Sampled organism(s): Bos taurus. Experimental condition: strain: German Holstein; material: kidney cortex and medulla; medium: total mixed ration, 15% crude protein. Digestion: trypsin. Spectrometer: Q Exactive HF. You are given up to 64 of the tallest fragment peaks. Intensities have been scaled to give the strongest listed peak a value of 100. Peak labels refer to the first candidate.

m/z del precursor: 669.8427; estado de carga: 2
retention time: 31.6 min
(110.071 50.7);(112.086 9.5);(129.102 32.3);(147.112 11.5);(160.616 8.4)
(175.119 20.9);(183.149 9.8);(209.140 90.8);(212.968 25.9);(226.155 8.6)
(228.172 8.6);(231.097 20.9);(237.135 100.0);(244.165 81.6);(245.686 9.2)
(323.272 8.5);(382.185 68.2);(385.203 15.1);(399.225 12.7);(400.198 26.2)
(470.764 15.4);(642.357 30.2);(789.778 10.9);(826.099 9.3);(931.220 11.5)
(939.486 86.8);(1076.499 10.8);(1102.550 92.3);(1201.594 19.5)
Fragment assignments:
imm(H) 110.071
imm(R-17) 112.086
y1 175.119
a2 209.140
b2 237.135
b3-18 382.185
b3 400.198
y5 642.357
y8 939.486
y9 1102.550
Proposed peptide: HVYPAEPELQR 0.90
PTMs: none
Formula: C60H91N17O18
Calculated monoisotopic mass: 1337.6728 Da
Precursor error: -1.5 ppm
Intensity explained: 64%
Bonds covered: 4 of 10
Source protein: Acyl-CoA dehydrogenase family member 10 (LOC511425, A0AAA9TJ26)
Position in protein: 739-749
Organism: Bos taurus
Precursor neutral mass: 1337.671 Da